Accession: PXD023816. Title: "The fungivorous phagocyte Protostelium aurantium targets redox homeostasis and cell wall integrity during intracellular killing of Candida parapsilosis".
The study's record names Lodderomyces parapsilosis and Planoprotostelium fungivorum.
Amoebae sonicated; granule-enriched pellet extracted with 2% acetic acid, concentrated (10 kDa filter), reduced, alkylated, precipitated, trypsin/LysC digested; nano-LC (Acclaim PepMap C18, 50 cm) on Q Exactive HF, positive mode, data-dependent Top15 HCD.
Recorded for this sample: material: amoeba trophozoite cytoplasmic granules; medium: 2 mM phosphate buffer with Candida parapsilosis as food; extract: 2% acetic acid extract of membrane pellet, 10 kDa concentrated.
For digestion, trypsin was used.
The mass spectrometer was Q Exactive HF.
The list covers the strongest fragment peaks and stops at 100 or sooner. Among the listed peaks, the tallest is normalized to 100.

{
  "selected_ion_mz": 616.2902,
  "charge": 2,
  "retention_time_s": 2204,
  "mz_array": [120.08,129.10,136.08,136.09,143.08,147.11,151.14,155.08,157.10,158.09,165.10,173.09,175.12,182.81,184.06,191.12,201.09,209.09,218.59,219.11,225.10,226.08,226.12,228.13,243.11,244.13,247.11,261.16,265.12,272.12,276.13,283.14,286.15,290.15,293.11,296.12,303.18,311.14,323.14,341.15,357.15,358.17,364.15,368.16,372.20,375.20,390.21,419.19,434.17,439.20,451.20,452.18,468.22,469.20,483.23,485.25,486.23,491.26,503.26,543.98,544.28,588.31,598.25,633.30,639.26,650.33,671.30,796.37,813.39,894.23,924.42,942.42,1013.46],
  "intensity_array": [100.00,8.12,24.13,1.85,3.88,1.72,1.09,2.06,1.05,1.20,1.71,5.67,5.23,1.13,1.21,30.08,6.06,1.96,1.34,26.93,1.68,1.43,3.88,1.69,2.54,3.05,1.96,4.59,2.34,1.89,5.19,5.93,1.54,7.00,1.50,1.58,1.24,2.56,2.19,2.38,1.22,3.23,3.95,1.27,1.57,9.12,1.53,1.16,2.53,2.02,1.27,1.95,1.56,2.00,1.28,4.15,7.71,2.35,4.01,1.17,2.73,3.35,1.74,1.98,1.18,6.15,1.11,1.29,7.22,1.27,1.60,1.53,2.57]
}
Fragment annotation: y1 = 147.11; y2 = 261.16; y3 = 375.20; y4 = 503.26; y5 = 650.33; y6 = 813.39; y7 = 942.42; y8 = 1013.46; b2 = 219.11; b3 = 290.15; b4 = 419.19; y1-H2O = 129.10; y2-NH3 = 244.13; y3-NH3 = 358.17; y4-H2O = 485.25; y4-NH3 = 486.23; y5-NH3 = 633.30; y6-NH3 = 796.37; y7-H2O = 924.42; a2 = 191.12; internal AA = 143.08; internal AE-CO = 173.09; internal AE = 201.09; internal QN = 243.11; internal EY-CO = 265.12; internal AAE = 272.12; internal FQ = 276.13; internal YF-CO = 283.14; internal EY = 293.11; internal YF = 311.14; internal AEY = 364.15; internal YFQ = 439.20; immonium F = 120.08; immonium Y = 136.08
Proposed peptide: FAAEYFQNNK (very strong, 99%)
Mods: none; Calculated monoisotopic mass: 1230.5669 Da; Precursor error: -0.9 ppm; Explained intensity: 81%; Cleavages seen: 8 of 9; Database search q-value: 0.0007; Protein's organism: Planoprotostelium fungivorum; Observed mass: 1230.566 Da; Stretches of unproven order: F1-A2